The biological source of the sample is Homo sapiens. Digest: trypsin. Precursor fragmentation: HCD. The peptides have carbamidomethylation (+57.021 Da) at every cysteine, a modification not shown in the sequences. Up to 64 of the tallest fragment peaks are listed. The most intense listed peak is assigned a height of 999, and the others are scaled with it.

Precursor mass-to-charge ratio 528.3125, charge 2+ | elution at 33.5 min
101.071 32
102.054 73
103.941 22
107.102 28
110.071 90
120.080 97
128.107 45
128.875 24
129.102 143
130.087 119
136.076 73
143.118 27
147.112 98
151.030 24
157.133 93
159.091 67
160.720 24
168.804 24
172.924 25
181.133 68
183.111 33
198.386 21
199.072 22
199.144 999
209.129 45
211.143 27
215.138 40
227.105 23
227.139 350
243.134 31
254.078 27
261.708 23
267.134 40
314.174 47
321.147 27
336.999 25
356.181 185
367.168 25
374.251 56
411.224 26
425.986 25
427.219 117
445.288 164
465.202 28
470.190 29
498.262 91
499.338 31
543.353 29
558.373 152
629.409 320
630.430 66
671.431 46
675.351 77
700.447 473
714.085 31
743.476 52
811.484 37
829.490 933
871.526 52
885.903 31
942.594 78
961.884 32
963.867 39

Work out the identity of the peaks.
{"y1": 147.112, "y3": 374.251, "y4": 445.288, "y5": 558.373, "y6": 629.409, "y7": 700.447, "y8": 829.490, "b2": 227.139, "b3": 356.181, "b4": 427.219, "b5": 498.262, "y1-H2O": 129.102, "y1-NH3": 130.087, "y8-H2O": 811.484, "b2-H2O": 209.129, "a2": 199.144, "int(IE-CO)": 215.138, "int(IE)": 243.134, "int(IEA)": 314.174, "E immonium": 102.054}

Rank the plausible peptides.
[Acetyl]-AIEAALAARK
Assignment confidence: 0.99

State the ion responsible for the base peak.
At m/z 199.144 the ion is a2, which denotes the first 2 residues (AI), charge 1+, minus CO.

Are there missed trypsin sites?
1, after R9.

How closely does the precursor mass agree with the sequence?
The theoretical value, m/z 528.3140, yields a relative error of -2.9 ppm.

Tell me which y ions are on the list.
y1, y3, y4, y5, y6, y7 and y8.